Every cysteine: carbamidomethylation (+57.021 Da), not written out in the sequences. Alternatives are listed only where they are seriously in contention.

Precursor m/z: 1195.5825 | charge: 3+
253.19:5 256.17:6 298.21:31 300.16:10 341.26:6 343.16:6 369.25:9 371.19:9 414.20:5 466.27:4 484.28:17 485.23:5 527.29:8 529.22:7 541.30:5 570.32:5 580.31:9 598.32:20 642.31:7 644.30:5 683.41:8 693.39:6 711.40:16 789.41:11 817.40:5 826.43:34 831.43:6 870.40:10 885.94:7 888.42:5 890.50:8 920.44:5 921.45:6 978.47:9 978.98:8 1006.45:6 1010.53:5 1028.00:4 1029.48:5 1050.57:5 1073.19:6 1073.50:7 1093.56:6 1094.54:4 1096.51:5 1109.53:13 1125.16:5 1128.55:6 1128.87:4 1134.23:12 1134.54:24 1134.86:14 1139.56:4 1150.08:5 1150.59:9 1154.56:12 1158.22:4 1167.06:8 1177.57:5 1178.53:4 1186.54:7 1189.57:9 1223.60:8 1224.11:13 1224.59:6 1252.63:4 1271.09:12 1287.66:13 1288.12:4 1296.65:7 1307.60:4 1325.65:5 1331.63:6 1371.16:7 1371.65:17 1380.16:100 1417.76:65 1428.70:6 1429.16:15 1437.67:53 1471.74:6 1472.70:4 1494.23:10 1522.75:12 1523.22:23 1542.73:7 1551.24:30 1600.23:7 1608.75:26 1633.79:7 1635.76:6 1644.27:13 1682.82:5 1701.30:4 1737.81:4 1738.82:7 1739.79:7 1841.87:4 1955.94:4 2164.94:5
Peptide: LALADGGIDPSEIDYVNAHGTSTPANDKNETSAIK
P(correct): 99%
Chemical formula: C152H242N42O58
Calculated monoisotopic mass: 3583.7278 Da
Bonds covered: 19 of 34
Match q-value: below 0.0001
Neutral mass: 3583.726 Da
Order taken from the database: L1-L3, G20-T23, P24-D27, K28-K35
Fragment annotation:
256.17	internal ALA
298.21	b3
300.16	internal LAD
341.26	a4
343.16	internal DGGI
369.25	b4
371.19	internal ALAD
466.27	b5-H2O
484.28	b5
541.30	b6
570.32	a7
580.31	b7-H2O
598.32	b7
683.41	a8
693.39	b8-H2O
711.40	b8
817.40	y16++
826.43	b9
885.94	y17++
890.50	y8
921.45	y18++
978.47	y19++
1010.53	b11
1028.00	y20++
1096.51	y32+++
1109.53	y21++
1139.56	b12
1167.06	y22++
1189.57	precursor-H2O+++
1223.60	y23++
1224.11	y23++ isotope
1224.59	b25-H2O++
1252.63	b13
1287.66	y12
1288.12	y24++
1331.63	y25++
1371.16	y26-H2O++
1371.65	y13-NH3
1380.16	y26++
1429.16	y27-NH3++
1437.67	y27++
1494.23	y28++
1522.75	y29++
1542.73	y30-NH3++
1551.24	y30++
1600.23	y31-NH3++
1608.75	y31++
1633.79	y16
1635.76	y32-NH3++
1644.27	y32++
1841.87	y18
1955.94	y19

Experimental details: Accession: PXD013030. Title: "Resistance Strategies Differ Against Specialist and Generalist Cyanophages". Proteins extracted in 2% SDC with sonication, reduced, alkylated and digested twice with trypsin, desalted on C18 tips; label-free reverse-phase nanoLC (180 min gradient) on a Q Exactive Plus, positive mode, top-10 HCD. The digest was prepared with trypsin. Fragmentation by HCD.